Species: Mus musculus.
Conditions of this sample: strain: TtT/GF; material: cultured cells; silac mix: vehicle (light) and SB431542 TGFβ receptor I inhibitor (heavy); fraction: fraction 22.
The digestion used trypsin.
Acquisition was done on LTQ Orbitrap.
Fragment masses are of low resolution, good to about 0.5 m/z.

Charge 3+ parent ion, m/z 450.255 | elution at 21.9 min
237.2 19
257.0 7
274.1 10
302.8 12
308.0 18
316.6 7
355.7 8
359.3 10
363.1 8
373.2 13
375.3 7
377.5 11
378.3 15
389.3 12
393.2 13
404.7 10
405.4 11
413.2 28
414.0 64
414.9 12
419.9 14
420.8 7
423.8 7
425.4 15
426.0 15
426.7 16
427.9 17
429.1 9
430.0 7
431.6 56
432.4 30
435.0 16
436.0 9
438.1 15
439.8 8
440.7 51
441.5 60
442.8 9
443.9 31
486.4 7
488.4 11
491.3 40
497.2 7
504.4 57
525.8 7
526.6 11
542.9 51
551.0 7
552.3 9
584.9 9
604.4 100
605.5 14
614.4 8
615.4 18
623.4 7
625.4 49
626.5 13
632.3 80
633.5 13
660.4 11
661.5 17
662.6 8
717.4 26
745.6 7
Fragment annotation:
ion	m/z
y3 +AHR[+6.0201]	389.3
y4 +D	504.4
y5 +Q	632.3
y5(2+)	316.6
y6(2+) +L	373.2
b3 +R[+6.0201]AE	363.1
b4 +Q	491.3
b5 +L	604.4
b5(2+)	302.8
b6 +L	717.4
b6(2+)	359.3
b10(2+) or y10-H2O(2+)	584.9
b5 M+1	605.5
Leading candidate: R[+6.0201]AEQLLQDAHR[+6.0201]
Confidence in the match: 99%
Modifications: a heavy SILAC label on R1 and a heavy SILAC label on R11 | Theoretical neutral mass: 1347.7410 Da | Share of listed intensity explained: 30% | Bonds covered: 6 of 10 | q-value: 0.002 | Protein: Laminin subunit beta-2 (Lamb2, Q61292) | Order not shown by the fragments: R1-E3, A9-R11